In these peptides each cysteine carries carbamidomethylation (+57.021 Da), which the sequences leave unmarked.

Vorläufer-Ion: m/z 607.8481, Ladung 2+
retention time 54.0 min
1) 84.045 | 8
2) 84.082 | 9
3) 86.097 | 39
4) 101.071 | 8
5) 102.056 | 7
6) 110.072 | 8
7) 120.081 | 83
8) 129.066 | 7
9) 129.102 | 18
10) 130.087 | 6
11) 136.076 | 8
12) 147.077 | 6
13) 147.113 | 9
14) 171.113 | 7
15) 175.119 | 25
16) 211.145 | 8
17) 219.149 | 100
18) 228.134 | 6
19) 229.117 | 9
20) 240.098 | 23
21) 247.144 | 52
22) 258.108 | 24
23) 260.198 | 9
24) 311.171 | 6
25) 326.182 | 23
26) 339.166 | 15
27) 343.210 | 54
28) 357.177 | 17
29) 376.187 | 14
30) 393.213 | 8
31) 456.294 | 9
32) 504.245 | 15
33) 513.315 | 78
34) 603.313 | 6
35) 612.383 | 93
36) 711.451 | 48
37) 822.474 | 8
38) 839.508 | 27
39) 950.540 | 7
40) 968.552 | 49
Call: FVEQVVGIPAR
Probability correct: 0.99
PTMs: none; Calculated mass: 1213.6819 Da; Precursor mass error: -0.2 ppm; Matched intensity: 89%; Bonds covered: 8 of 10; From protein: DUF1611 domain-containing protein (MXAN_5109, Q1D260); Observed mass: 1213.682 Da; Residues the ladder does not order: F1-V2, P9-A10
Annotated peaks:
1) 84.045 | 8 immonium E-H2O
2) 84.082 | 9 ?
3) 86.097 | 39 immonium L/I
4) 101.071 | 8 immonium Q
5) 102.056 | 7 immonium E
6) 110.072 | 8 ?
7) 120.081 | 83 immonium F
8) 129.066 | 7 ?
9) 129.102 | 18 ?
10) 130.087 | 6 ?
11) 136.076 | 8 ?
12) 147.077 | 6 ?
13) 147.113 | 9 ?
14) 171.113 | 7 int GI
15) 175.119 | 25 y1
16) 211.145 | 8 int IP
17) 219.149 | 100 a2
18) 228.134 | 6 int QV
19) 229.117 | 9 int VE
20) 240.098 | 23 int EQ-H2O
21) 247.144 | 52 b2
22) 258.108 | 24 int EQ
23) 260.198 | 9 ?
24) 311.171 | 6 ?
25) 326.182 | 23 y3-NH3
26) 339.166 | 15 int VEQ-H2O
27) 343.210 | 54 y3
28) 357.177 | 17 int VEQ
29) 376.187 | 14 b3
30) 393.213 | 8 ?
31) 456.294 | 9 y4
32) 504.245 | 15 b4
33) 513.315 | 78 y5
34) 603.313 | 6 b5
35) 612.383 | 93 y6
36) 711.451 | 48 y7
37) 822.474 | 8 ?
38) 839.508 | 27 y8
39) 950.540 | 7 y9-H2O
40) 968.552 | 49 y9

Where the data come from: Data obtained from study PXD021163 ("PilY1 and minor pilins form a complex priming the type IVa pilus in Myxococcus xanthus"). The sample is from Myxococcus xanthus DK 1622. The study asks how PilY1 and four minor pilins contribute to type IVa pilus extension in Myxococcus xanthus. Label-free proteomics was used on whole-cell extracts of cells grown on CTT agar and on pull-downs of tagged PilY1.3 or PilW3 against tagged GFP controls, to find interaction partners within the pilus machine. Sample conditions: strain: DK1622 derivative. Proteins were cut into peptides with trypsin. Mass spectrometer used: Q Exactive.